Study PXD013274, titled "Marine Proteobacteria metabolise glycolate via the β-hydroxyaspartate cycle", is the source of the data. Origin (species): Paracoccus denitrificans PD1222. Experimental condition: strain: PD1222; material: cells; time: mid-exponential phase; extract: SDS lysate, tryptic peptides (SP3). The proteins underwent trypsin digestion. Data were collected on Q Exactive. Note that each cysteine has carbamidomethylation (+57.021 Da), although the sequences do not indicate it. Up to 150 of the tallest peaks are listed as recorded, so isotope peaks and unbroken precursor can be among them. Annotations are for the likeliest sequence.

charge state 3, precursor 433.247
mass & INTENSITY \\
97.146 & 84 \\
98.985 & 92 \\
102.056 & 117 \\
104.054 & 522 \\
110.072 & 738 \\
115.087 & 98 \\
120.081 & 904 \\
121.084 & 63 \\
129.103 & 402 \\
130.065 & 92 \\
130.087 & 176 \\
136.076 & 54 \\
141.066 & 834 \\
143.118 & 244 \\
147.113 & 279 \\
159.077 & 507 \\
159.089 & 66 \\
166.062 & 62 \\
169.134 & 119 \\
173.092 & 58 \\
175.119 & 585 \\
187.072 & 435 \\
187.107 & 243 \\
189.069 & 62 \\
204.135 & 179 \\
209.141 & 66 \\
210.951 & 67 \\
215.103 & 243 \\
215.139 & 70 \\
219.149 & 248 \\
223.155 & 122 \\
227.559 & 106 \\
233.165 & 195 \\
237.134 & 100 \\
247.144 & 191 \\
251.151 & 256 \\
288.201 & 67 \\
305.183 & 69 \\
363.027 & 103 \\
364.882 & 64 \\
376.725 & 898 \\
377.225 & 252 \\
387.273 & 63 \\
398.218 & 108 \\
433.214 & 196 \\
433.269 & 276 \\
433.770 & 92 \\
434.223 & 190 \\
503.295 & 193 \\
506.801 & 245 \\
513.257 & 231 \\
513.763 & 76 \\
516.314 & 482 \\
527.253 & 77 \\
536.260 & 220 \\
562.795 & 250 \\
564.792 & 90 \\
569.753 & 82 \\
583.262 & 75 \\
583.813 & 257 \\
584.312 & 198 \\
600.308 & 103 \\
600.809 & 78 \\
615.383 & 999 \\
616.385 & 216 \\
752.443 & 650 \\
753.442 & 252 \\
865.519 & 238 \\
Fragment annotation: 102.06 immonium E | 110.07 immonium H | 120.08 immonium F | 121.08 immonium F isotope | 159.08 a(2) | 175.12 y(1) | 187.07 b(2) | 187.11 internal DV-CO | 209.14 internal HV-CO | 215.10 internal DV | 219.15 internal VF-CO | 223.16 internal LH-CO | 237.13 internal HV | 247.14 internal VF | 251.15 internal LH | 288.20 y(2) | 376.73 y(6) 2+ | 377.23 y(6) 2+ isotope | 387.27 y(3) | 398.22 internal FLH | 506.80 y(8) 2+ | 516.31 y(4) | 615.38 y(5) | 616.39 y(5) isotope | 752.44 y(6) | 753.44 y(6) isotope | 865.52 y(7)
Ranking:
1. ADVFLHVEVLR - 99%
Chemical formula: C60H96N16O16 | Share of listed intensity explained: 58% | Bonds covered: 9 of 10 | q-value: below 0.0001 | Source protein: Cold-shock DNA-binding protein family (Pden_0859, A1B0C7) | Neutral mass: 1296.719 Da | Order not fixed by the main ion series: A1-D2